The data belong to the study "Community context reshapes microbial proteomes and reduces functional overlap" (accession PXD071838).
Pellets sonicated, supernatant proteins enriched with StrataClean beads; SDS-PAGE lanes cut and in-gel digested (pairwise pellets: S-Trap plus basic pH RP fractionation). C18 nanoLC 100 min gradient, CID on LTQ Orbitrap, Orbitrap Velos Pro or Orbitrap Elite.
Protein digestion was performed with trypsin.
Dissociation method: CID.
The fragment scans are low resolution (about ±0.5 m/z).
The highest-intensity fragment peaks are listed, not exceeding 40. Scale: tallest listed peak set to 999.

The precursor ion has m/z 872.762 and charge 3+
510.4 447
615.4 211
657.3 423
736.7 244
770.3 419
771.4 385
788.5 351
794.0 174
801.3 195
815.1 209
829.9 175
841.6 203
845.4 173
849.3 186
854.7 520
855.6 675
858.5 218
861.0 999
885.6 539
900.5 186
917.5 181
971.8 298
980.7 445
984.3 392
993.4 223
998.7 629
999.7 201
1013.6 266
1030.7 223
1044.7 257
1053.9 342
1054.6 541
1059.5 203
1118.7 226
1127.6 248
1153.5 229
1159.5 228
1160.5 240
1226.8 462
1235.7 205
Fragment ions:
mz,ion
510.4,y4
657.3,y5 +F
770.3,y6 +L
885.6,y7 +D
998.7,y8 +L
1127.6,y9 +E
794.0,y13++
993.4,y17++
788.5,b7
917.5,b8 +E
1030.7,b9 +I
1159.5,b10 +E
980.7,b17++
1053.9,b18++ +F
1118.7,b19++ +E
841.6,y14-H2O++
615.4,b5-NH3
900.5,b8-NH3
1013.6,b9-NH3
736.7,b13-H2O++
1226.8,b21-H2O++
1235.7,b21++ or y21-H2O++
999.7,y8 isotope
Best hit: QLYNLGVEIEENSELDLFESFK 99%
Modifications: none | Monoisotopic mass: 2615.2643 Da | Backbone bonds with an ion: 12 of 21 | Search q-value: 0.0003 | Observed mass: 2615.264 Da | Residues the ladder does not order: Q1-L5, G6-V7, E11-S13, S20-K22